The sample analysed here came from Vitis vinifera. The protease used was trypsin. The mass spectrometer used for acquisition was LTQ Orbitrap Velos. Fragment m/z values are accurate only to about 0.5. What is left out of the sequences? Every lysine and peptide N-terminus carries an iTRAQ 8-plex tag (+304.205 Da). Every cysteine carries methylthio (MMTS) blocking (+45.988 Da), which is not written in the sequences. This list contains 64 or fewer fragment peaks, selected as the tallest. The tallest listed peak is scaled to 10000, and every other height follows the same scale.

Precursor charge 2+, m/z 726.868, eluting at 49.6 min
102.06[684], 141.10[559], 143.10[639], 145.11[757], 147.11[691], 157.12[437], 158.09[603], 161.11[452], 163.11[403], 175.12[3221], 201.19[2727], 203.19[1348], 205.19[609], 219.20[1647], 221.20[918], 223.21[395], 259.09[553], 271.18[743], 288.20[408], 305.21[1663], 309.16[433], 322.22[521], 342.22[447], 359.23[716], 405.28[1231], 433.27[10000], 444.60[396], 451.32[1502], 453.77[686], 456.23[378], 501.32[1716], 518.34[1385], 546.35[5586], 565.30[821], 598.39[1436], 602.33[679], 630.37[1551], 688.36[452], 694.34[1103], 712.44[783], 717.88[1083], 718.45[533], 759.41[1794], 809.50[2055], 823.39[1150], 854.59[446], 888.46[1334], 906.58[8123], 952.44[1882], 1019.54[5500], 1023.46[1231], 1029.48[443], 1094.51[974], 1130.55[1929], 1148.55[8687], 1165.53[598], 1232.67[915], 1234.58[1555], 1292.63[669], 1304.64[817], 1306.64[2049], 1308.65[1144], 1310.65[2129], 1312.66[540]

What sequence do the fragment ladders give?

With a charge of 2+, the precursor at m/z 726.868 amounts to 1451.721 Da as a neutral molecule.

The y series is read from the C-terminus and starts from water plus a proton (19.018):
y1 175.12: +156.10 = R
y2 288.20: +113.08 = L/I
y3 359.23: +71.03 = A
y5 501.32: +142.09 = perhaps A + A
y6 630.37: +129.05 = E
y7 759.41: +129.04 = E
y8 888.46: +129.05 = E
y9 1019.54: +131.08 = M
Intact peptide (MH+) less the final y ion: 433.19 = E with the terminal +304.21

From the N-terminus, the b series, with one proton (1.007) as its origin:
b2 565.30: +564.29 = a gap that fits E + M, or F + L/I, or L/I + M(+15.99), or P + Y, after taking off the terminal +304.21 (order open)
b3 694.34: +129.04 = E
b4 823.39: +129.05 = E
b5 952.44: +129.05 = E
b6 1023.46: +71.02 = A
b7 1094.51: +71.05 = A
b8 1165.53: +71.02 = A
Subtract the last b ion from the whole peptide (MH+, less water): 269.19 = a gap that fits L/I + R (order open)

Record: peptide EMEEEAAALR, matched; mass 1451.723 Da, calculated. The masses do not tell L from I, so that choice is not read from the ladders.

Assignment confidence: confident, 99%
Fragment assignments: 175.12 y1, 288.20 y2, 359.23 y3, 501.32 y5, 630.37 y6, 759.41 y7, 888.46 y8, 1019.54 y9, 565.30 b2, 694.34 b3, 823.39 b4, 952.44 b5, 1023.46 b6, 1094.51 b7, 1165.53 b8, 157.12 y1-H2O, 158.09 y1-NH3, 271.18 y2-NH3, 342.22 y3-NH3, 717.88 prec-H2O 2+